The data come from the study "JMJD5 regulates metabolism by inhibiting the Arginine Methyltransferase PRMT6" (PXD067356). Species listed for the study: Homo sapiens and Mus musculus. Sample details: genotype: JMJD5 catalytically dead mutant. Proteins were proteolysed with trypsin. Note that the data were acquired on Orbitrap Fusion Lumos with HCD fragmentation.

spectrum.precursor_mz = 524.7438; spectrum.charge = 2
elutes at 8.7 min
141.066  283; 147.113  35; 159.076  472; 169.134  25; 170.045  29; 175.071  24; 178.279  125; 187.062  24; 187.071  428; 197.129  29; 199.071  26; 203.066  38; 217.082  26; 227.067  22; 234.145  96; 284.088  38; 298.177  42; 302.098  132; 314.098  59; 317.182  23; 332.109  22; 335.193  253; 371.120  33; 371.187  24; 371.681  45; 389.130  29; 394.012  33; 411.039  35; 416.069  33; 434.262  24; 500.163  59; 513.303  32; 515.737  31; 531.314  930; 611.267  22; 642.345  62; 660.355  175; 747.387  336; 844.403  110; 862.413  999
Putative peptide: GEDSEPVTSK - 99%
Modified residues: none
Theoretical neutral mass: 1047.4720 Da
Error: +1.0 ppm
Intensity explained: 87%
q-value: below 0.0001
Protein: Protein enabled homolog (ENAH, Q8N8S7)
Species: Homo sapiens
Precursor neutral mass: 1047.473 Da
Fragment annotation:
141.066  283 [?]; 147.113  35 [y1]; 159.076  472 [a2]; 169.134  25 [internal-PV-CO]; 170.045  29 [?]; 175.071  24 [internal-DS-CO]; 178.279  125 [?]; 187.062  24 [?]; 187.071  428 [b2]; 197.129  29 [internal-PV]; 199.071  26 [internal-SE-H2O]; 203.066  38 [internal-DS]; 217.082  26 [internal-SE]; 227.067  22 [?]; 234.145  96 [y2]; 284.088  38 [b3-H2O]; 298.177  42 [internal-PVT]; 302.098  132 [b3]; 314.098  59 [internal-EDS-H2O]; 317.182  23 [y3-H2O]; 332.109  22 [internal-EDS]; 335.193  253 [y3]; 371.120  33 [b4-H2O]; 371.187  24 [?]; 371.681  45 [?]; 389.130  29 [b4]; 394.012  33 [?]; 411.039  35 [?]; 416.069  33 [?]; 434.262  24 [y4]; 500.163  59 [b5-H2O]; 513.303  32 [y5-H2O]; 515.737  31 [precursor-H2O++]; 531.314  930 [y5]; 611.267  22 [?]; 642.345  62 [y6-H2O]; 660.355  175 [y6]; 747.387  336 [y7]; 844.403  110 [y8-H2O]; 862.413  999 [y8]